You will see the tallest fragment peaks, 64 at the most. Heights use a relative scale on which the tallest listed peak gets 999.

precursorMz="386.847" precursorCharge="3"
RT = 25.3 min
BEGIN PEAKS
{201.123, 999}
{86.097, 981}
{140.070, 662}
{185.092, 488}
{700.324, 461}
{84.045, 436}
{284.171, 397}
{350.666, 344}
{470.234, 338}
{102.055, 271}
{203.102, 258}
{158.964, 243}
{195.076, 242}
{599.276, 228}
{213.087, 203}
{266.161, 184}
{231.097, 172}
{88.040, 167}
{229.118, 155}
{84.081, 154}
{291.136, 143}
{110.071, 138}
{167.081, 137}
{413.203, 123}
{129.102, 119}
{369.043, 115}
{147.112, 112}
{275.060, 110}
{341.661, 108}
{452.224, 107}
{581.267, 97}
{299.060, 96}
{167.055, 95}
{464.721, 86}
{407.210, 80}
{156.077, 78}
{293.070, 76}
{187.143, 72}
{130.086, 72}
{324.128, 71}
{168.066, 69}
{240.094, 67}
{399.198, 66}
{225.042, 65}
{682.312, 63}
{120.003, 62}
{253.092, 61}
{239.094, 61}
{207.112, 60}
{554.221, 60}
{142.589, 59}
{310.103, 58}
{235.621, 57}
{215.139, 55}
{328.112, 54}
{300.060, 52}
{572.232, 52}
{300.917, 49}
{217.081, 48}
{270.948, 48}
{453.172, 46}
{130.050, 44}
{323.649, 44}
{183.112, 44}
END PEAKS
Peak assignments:
147.112 → y1
284.171 → y2
142.589 → y2^2
399.198 → y3
470.234 → y4
235.621 → y4^2
599.276 → y5
700.324 → y6
350.666 → y6^2
407.210 → y7^2
464.721 → y8^2
231.097 → b2
129.102 → y1-H2O
130.086 → y1-NH3
266.161 → y2-H2O
452.224 → y4-H2O
581.267 → y5-H2O
291.136 → y5-H2O^2
682.312 → y6-H2O
341.661 → y6-H2O^2
213.087 → b2-H2O
328.112 → b3-H2O
102.055 → a1
203.102 → a2
187.143 → internal IT-CO
201.123 → internal DI-CO
215.139 → internal IT
217.081 → internal TD
229.118 → internal DI
253.092 → internal DH
324.128 → internal ADH
453.172 → internal EADH
84.045 → immonium E-H2O
84.081 → immonium K-NH3
86.097 → immonium L/I
88.040 → immonium D
110.071 → immonium H
Top hit: ETDITEADHK (prob. 99%)
PTMs: none; Theoretical neutral mass: 1157.5200 Da; Explained intensity: 69%

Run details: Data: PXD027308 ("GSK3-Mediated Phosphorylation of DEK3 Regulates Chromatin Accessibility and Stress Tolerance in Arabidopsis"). Organism(s): Arabidopsis thaliana. Digestion: trypsin. Acquisition: HCD on Q Exactive.